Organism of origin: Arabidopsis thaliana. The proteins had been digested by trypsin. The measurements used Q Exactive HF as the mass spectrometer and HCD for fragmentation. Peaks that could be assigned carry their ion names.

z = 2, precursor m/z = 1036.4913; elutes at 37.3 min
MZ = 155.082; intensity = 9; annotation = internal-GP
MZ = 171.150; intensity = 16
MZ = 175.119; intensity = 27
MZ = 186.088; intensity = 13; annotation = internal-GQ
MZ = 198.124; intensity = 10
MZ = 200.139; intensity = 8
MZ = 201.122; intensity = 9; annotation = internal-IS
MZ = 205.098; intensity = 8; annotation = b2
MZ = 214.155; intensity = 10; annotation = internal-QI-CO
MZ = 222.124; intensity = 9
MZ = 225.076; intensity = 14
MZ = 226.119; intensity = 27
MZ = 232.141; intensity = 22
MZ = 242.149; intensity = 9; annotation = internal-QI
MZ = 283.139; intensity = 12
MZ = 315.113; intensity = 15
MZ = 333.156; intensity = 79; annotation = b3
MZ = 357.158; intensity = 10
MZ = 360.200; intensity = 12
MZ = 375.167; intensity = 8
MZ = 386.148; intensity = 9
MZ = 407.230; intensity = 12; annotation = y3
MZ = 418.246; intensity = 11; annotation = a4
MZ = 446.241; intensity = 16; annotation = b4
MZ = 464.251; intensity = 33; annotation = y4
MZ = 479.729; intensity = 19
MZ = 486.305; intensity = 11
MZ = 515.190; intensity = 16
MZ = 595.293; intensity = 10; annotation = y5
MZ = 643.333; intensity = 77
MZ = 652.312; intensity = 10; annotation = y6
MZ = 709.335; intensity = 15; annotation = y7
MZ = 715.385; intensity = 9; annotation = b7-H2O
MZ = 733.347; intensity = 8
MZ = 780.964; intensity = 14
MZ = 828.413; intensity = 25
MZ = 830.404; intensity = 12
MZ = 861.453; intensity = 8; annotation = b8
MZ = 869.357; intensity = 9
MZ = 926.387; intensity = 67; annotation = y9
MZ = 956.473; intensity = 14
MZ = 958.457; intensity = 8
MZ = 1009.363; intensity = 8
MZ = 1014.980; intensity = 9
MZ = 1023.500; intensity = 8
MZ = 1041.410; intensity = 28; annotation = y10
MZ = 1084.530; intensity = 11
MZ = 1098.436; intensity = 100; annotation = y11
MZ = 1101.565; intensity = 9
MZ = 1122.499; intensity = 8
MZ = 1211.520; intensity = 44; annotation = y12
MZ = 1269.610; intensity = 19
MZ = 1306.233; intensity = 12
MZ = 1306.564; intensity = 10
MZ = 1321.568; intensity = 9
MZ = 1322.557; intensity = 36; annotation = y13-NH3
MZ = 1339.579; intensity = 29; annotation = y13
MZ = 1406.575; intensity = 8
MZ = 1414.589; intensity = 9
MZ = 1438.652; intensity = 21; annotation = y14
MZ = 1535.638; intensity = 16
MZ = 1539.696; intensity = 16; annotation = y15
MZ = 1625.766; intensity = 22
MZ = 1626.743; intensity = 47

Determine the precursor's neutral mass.
2070.968 Da, i.e. (m/z − 1.00728) × 2.

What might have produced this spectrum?
FGQISTVQIGN[Deamidated]GC[Carbamidomethyl]GGMGPYK
ID confidence: 99%
Other candidates: none close

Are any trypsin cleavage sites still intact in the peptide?
None were missed.

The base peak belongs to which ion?
You are looking at y11 at m/z 1098.436, which corresponds to the last 11 residues (GNGCGGMGPYK), charge 1+.

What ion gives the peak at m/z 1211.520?
What appears at m/z 1211.520 is y12, namely the last 12 residues (IGNGCGGMGPYK), charge 1+.